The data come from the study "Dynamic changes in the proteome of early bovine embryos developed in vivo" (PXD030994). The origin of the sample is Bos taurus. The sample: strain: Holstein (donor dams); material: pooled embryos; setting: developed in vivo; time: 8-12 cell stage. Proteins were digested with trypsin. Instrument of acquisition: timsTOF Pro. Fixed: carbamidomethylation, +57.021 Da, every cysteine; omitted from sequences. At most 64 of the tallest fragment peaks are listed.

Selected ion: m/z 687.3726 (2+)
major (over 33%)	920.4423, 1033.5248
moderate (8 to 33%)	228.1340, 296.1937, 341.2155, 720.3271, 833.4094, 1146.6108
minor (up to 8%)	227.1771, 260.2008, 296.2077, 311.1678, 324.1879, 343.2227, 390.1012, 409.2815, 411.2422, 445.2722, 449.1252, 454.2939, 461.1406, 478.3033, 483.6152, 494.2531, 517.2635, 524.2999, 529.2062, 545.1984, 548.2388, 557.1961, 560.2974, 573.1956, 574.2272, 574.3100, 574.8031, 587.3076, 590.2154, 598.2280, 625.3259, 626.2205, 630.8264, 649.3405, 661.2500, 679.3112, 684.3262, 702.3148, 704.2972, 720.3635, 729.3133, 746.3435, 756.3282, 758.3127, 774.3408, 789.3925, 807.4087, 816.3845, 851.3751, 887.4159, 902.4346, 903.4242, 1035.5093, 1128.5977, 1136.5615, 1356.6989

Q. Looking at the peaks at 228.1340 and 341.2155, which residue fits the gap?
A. The gap comes to 113.0815. The residue that fits is leucine or isoleucine (L/I), residue mass 113.0841.

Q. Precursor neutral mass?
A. First m/z − 1.00728, then × 2: 1372.731 Da.

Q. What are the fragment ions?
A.
m/z 228.1340: b2
m/z 324.1879: b3-17
m/z 341.2155: b3
m/z 390.1012: int(CDN)
m/z 445.2722: y4
m/z 454.2939: b4
m/z 461.1406: int(CDNA)
m/z 517.2635: y9^2+
m/z 524.2999: b5-17
m/z 560.2974: y5
m/z 630.8264: y11^2+
m/z 702.3148: y6-18
m/z 720.3271: y6
m/z 816.3845: y7-17
m/z 833.4094: y7
m/z 902.4346: y8-18
m/z 903.4242: y8-17
m/z 920.4423: y8
m/z 1033.5248: y9
m/z 1128.5977: y10-18
m/z 1146.6108: y10

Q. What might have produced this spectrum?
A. LNLLSLCDNALK
Confidence: almost certain
Not ruled out: nothing close

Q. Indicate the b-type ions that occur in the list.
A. b2, b3 and b4.

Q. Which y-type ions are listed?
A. y4, y5, y6, y7, y8, y9, y10 and y11.

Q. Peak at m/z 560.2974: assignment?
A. The ion y5 accounts for m/z 560.2974: the last 5 residues (DNALK), charge 1+.